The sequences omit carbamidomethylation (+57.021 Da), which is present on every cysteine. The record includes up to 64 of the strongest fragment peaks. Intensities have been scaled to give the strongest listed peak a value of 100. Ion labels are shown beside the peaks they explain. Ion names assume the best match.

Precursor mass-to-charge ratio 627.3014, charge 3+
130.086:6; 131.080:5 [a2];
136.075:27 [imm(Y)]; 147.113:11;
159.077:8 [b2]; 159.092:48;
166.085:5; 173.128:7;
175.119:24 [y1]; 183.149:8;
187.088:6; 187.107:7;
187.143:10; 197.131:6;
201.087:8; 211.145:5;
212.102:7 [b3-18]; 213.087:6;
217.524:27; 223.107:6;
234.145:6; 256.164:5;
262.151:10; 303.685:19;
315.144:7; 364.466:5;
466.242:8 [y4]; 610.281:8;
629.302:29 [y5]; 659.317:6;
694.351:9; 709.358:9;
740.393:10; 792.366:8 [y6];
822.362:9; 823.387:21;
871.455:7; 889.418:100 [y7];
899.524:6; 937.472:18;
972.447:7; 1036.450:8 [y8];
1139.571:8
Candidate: ASAETVSVVM(ox)PYYGYAR
Probability: 90%
Mass error: +0.1 ppm
Bond coverage: 7 of 16
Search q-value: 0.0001
Taxon: Streptococcus mutans
Order not fixed by the main ion series: A1-S2, A3-V9, G14-A16

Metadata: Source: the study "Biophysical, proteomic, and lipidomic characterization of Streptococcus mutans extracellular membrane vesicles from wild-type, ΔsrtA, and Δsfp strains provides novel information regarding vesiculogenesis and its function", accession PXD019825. Derived from Streptococcus mutans serotype C. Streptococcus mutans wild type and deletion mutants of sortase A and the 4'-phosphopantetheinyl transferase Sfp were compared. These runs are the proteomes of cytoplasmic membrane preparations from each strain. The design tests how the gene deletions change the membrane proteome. Sample details: material: cytoplasmic membrane; medium: Terleckyj defined medium; genotype: wild type. The proteins had been digested by trypsin. The mass spectrometer was Q Exactive HF.